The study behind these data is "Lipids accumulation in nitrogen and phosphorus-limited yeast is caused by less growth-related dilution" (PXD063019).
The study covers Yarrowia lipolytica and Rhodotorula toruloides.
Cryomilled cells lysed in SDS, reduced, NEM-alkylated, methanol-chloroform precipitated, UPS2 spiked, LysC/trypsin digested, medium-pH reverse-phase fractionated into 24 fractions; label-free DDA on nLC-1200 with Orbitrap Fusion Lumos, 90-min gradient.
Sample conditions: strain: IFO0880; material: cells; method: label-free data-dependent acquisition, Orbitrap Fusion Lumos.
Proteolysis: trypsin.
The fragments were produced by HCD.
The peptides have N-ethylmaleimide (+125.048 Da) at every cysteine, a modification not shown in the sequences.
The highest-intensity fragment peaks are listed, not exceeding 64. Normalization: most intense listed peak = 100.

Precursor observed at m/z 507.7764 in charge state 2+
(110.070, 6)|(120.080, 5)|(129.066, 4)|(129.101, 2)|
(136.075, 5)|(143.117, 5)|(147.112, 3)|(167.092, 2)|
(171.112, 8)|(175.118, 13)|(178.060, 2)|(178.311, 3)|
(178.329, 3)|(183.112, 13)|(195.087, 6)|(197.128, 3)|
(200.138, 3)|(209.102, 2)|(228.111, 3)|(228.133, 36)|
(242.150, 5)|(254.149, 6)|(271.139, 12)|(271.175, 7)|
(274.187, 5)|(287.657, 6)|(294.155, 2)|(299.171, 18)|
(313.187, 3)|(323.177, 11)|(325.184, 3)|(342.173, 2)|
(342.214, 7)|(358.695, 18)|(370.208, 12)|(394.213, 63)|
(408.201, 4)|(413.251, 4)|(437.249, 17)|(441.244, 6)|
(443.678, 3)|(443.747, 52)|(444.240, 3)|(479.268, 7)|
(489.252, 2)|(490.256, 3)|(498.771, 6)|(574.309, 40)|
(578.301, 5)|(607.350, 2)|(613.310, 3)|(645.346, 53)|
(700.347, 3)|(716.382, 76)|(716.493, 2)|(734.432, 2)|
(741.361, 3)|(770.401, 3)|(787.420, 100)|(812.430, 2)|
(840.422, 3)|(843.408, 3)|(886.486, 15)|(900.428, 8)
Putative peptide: GAVAAAHYVR
Chance of being right: 0.99
Calculated mass: 1013.5407 Da
Explained intensity: 84%
Backbone bonds with an ion: 9 of 9
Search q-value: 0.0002
Neutral mass: 1013.538 Da
Assigned peaks:
110.07 immonium H
129.07 b(2)+
136.08 immonium Y
143.12 internal AV-CO
171.11 internal AV
175.12 y(1)+
200.14 a(3)+
209.10 internal AH
228.13 b(3)+
242.15 internal AVA
271.18 a(4)+
274.19 y(2)+
299.17 b(4)+
313.19 internal AVAA
323.18 y(5)++
342.21 a(5)+
358.70 y(6)++
370.21 b(5)+
394.21 y(7)++
413.25 a(6)+
437.25 y(3)+
441.24 b(6)+
443.75 y(8)++
479.27 y(9)++
498.77 p-H2O++
574.31 y(4)+
578.30 b(7)+
645.35 y(5)+
716.38 y(6)+
741.36 b(8)+
787.42 y(7)+
886.49 y(8)+